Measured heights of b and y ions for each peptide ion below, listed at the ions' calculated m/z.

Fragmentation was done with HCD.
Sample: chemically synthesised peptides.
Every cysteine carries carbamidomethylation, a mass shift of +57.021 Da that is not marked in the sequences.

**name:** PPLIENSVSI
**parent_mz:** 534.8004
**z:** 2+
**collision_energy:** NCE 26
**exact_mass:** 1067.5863
m/z (Th)  Abund  Annotation
219.134  100  y2
850.467  53  b8
751.398  38  b7
132.102  32  y1
421.281  27  b4
937.499  23  b9
664.366  9  b6
550.324  5  b5

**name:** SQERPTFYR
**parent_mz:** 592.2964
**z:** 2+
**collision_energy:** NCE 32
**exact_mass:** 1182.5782
m/z (Th)  Abund  Annotation
683.351  100  y5
175.119  71  y1
420.230  56  y6++
216.098  45  b2
501.242  36  b4
1009.474  35  b8
846.410  30  b7
338.182  9  y2
485.251  9  y3
699.342  8  b6
345.140  7  b3
484.751  7  y7++
423.709  4  b7++

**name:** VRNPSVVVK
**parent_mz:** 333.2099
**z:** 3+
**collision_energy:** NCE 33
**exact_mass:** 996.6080
m/z (Th)  Abund  Annotation
370.220  100  b3
147.113  52  y1
246.181  46  y2
256.177  21  b2
345.250  19  y3
554.305  17  b5
444.318  14  y4
531.350  6  y5
653.373  4  b6
314.705  2  y6++
277.656  1  b5++

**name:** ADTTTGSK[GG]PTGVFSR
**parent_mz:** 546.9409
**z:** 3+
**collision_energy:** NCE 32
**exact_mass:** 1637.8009
m/z (Th)  Abund  Annotation
763.410  100  y7
565.309  29  y5
666.357  22  y6
409.219  17  y3
382.208  16  y7++
187.071  12  b2
503.277  8  y8++
625.828  8  y11++
508.288  6  y4
288.119  5  b3
676.352  5  y12++
1149.601  5  y10
262.151  4  y2
575.304  4  y10++
1005.548  3  y8
175.119  2  y1
546.793  2  y9++
726.876  2  y13++
1092.580  2  y9
1250.649  2  y11
876.406  1  b8

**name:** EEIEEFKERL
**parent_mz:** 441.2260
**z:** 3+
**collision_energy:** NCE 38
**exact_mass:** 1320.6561
m/z (Th)  Abund  Annotation
692.409  100  y5
545.341  99  y4
417.246  95  y3
821.452  64  y6
950.494  58  y7
288.203  39  y2
346.708  39  y5++
259.092  29  b2
475.751  25  y7++
273.174  12  y4++
132.102  6  y1
372.177  6  b3
411.229  5  y6++
532.293  4  y8++

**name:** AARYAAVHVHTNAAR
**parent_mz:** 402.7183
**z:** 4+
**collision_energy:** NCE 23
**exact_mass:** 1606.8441
m/z (Th)  Abund  Annotation
453.239  100  y8++
604.320  59  b6
431.236  55  y4
538.791  50  b10++
317.193  37  y3
502.773  33  y9++
302.495  32  y8+++
512.943  31  y14+++
384.709  30  y7++
420.727  25  b8++
533.283  23  b5
703.389  23  b7
538.291  22  y10++
266.646  21  y5++
669.343  20  y6
335.518  17  y9+++
359.530  14  b10+++
246.156  13  y2
393.212  13  b11+++
470.262  13  b9++
267.145  12  b5++
532.284  12  y5
302.664  11  b6++
489.264  9  y13+++
335.175  8  y6++
454.906  8  b13+++
462.246  8  b4
939.516  8  b9
175.119  6  y1
359.197  6  y10+++
768.411  5  y7
299.183  4  b3
143.081  3  b2
352.198  3  b7++
573.810  3  y11++
216.122  2  y4++
382.876  2  y11+++
589.315  2  b11++
646.336  2  b12++
840.448  2  b8
159.100  1  y3++
437.230  1  y12+++

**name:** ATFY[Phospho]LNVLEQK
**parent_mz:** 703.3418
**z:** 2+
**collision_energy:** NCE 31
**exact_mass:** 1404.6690
m/z (Th)  Abund  Annotation
1086.523  100  y8
843.493  91  y7
617.299  87  y9++
517.298  83  y4
730.409  78  y6
1233.592  60  y9
147.113  45  y1
616.366  44  y5
404.214  42  y3
275.171  39  y2
173.092  27  b2
563.190  19  b4
667.823  16  y10++
889.386  8  b7
790.317  7  b6

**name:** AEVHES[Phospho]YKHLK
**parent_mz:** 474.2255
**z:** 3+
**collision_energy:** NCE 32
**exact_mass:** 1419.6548
m/z (Th)  Abund  Annotation
201.087  100  b2
397.256  49  y3
561.261  45  y8++
260.197  39  y2
147.113  38  y1
610.795  27  y9++
525.351  13  y4
437.214  12  b4
344.711  11  y5++
688.414  9  y5
199.132  7  y3++
566.257  7  b5
675.316  6  y10++
855.412  6  y6
300.155  3  b3
984.455  3  y7

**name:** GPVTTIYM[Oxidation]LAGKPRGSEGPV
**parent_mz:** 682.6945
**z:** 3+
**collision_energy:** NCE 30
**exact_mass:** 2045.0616
m/z (Th)  Abund  Annotation
896.967  100  y17++
155.081  86  b2
846.443  47  y16++
946.501  38  y18++
215.139  36  y2
798.410  36  y8
739.377  33  y14++
795.919  33  y15++
254.150  28  b3
983.527  26  y10
272.160  18  y3
916.472  18  b18++
1054.564  16  y11
355.198  12  b4
657.845  8  y13++
887.961  8  b17++
1167.648  7  y12
118.086  5  y1
456.245  4  b5
492.267  4  y10++
584.328  3  y12++
926.505  3  y9
569.329  2  b6
624.836  2  b12++
1314.683  2  y13

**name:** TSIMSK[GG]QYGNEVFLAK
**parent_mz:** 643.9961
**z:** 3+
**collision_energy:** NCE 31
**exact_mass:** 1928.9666
m/z (Th)  Abund  Annotation
877.478  100  y8
1040.541  87  y9
189.087  79  b2
478.302  59  y4
218.150  58  y2
749.388  53  y12++
814.909  50  y13++
331.234  41  y3
1168.600  41  y10
147.113  39  y1
705.872  35  y11++
706.413  32  y6
820.456  31  y7
302.171  29  b3
577.371  26  y5
871.451  20  y14++
890.440  7  b7
1497.770  6  y12
433.212  5  b4

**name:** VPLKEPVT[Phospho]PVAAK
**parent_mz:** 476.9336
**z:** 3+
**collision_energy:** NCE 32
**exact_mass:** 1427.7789
m/z (Th)  Abund  Annotation
147.113  100  y1
485.308  90  y5
665.363  58  y12++
862.443  55  y8
197.128  48  b2
560.294  45  y10++
289.187  32  y3
218.150  27  y2
332.705  26  b6++
243.158  18  y5++
991.486  16  y9
664.403  15  b6
431.725  13  y8++
388.255  11  y4
1119.581  10  y10

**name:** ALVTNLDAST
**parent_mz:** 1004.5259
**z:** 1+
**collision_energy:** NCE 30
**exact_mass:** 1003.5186
m/z (Th)  Abund  Annotation
185.128  100  b2
284.197  68  b3
612.372  66  b6
385.245  57  b4
499.287  49  b5
727.398  29  b7
798.436  19  b8
885.468  10  b9
207.098  8  y2

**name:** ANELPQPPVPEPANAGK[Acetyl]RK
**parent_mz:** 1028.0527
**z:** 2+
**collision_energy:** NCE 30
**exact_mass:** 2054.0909
m/z (Th)  Abund  Annotation
701.894  100  y13++
315.130  41  b3
1402.780  40  y13
1109.606  33  y10
814.449  24  y15++
428.214  19  b4
1627.891  15  y15
883.511  14  y8
186.087  11  b2
1305.727  11  y12
653.325  9  b6
870.991  6  y16++
946.499  5  b9
525.267  4  b5
750.378  2  b7
530.341  1  y4
935.513  1  y17++

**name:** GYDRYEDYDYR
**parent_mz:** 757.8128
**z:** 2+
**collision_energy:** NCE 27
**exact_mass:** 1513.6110
m/z (Th)  Abund  Annotation
338.182  100  y2
1177.443  60  b9
899.353  20  b7
616.273  14  y4
590.257  9  y8++
175.119  3  y1